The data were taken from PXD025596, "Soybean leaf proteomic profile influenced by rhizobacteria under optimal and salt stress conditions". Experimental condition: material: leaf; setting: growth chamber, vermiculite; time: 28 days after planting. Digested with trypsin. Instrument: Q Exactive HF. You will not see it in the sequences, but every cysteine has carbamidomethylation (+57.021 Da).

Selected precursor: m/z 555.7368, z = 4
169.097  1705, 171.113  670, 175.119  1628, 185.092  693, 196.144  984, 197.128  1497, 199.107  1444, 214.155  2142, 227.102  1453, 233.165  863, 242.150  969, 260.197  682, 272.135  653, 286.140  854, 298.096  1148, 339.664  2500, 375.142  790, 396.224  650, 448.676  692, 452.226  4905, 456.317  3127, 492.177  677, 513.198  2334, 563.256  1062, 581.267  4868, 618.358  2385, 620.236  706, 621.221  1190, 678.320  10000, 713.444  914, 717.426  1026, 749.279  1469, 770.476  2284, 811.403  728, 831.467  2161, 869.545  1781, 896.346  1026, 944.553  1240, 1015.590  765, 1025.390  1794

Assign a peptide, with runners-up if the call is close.
CHGHEQFEMTGLDPEYNR
Conf.: 99%

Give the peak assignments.
171.113 int GL; 175.119 y1; 199.107 int PE-28; 227.102 int PE; 272.135 y2-17; 286.140 int GLD; 298.096 b2; 339.664 y5^2; 375.142 b6^2; 448.676 b7^2; 452.226 y3; 492.177 b4; 513.198 b8^2; 563.256 y4-18; 581.267 y4; 620.236 b10-18^2; 621.221 b5; 678.320 y5; 749.279 b6; 896.346 b7; 1025.390 b8

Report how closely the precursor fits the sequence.
A theoretical m/z of 555.7363 puts the error at +0.9 ppm.